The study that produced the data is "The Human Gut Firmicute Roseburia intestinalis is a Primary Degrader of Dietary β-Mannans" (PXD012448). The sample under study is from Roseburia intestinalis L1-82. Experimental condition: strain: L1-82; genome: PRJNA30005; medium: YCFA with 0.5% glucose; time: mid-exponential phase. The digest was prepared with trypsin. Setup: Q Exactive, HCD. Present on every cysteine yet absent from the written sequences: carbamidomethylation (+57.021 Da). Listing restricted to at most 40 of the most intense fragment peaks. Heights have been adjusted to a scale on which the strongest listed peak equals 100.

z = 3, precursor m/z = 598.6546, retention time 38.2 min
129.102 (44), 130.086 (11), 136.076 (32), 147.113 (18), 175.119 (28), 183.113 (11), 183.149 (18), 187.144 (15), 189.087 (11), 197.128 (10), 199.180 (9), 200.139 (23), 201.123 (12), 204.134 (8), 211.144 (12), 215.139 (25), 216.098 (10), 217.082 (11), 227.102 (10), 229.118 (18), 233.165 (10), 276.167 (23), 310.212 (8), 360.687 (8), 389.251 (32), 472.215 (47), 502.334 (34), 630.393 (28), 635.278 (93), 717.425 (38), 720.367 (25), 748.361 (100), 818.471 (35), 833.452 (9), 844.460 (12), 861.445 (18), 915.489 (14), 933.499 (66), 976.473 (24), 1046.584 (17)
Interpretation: ERADYIIDTSQLLTR - 99%
Chemical formula: C77H128N22O27
Theoretical neutral mass: 1792.9319 Da
Explained intensity: 79%
Cleavages seen: 11 of 14
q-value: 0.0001
Protein match: Nucleotide-binding protein YvcJ (yvcJ, C7G5E2)
Measured neutral mass: 1792.942 Da
Marked peaks: 175.119 is y1; 276.167 is y2; 389.251 is y3; 502.334 is y4; 630.393 is y5; 717.425 is y6; 818.471 is y7; 933.499 is y8; 1046.584 is y9; 472.215 is b4; 635.278 is b5; 748.361 is b6; 861.445 is b7; 976.473 is b8; 915.489 is y8-18; 720.367 is a6; 833.452 is a7; 187.144 is internal-LT-28; 189.087 is internal-TS; 197.128 is internal-LT-18; 201.123 is internal-ID-28; 215.139 is internal-LT; 216.098 is internal-SQ; 217.082 is internal-DT; 229.118 is internal-ID; 136.076 is immonium Y